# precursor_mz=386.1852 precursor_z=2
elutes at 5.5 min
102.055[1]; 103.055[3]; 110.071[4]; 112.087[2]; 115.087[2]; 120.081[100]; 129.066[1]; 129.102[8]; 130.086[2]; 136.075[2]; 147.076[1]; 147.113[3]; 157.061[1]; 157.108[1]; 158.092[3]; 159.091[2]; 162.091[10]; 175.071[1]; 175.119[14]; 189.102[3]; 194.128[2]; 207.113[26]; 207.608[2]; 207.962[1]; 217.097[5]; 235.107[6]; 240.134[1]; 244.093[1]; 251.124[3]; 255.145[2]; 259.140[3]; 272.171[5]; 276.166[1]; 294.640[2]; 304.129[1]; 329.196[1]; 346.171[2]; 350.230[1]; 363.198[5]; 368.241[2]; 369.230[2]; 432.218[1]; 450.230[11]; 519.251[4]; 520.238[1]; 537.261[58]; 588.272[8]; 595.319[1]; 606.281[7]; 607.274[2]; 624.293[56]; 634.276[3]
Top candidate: FSSSSTR (99%)
Modified residues: none
Formula: C31H50N10O13
Theoretical neutral mass: 770.3559 Da
Error: -0.0 ppm
Protein match: Serine/threonine/tyrosine-interacting-like protein 2 (STYXL2, Q5VZP5)
Position in protein: 1007-1013
Organism: Homo sapiens
Observed mass: 770.356 Da
Order not fixed by the main ion series: none
Interpreted peaks: R-NH3 immonium (112.087); F immonium (120.081); int SS-CO (147.076); int SS-H2O (157.061); y1-H2O (157.108); y1-NH3 (158.092); int SS (175.071); y1 (175.119); a2 (207.113); b2-H2O (217.097); b2 (235.107); y2-NH3 (259.140); y2 (276.166); b3-H2O (304.129); y3-NH3 (346.171); y3 (363.198); y4-H2O (432.218); y4 (450.230); y5-H2O (519.251); y5-NH3 (520.238); y5 (537.261); y6-H2O (606.281); y6 (624.293)

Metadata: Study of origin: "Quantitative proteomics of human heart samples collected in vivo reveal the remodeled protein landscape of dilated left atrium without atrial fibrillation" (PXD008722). This sample is of Homo sapiens origin. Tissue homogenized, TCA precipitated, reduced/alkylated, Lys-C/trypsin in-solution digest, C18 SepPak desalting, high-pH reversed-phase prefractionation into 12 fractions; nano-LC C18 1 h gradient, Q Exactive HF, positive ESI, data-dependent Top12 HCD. The sample: material: right atrium biopsy; clinical group: mitral valve regurgitation; fraction: 8. The protein sample was treated with trypsin for digestion. The method of fragmentation was HCD.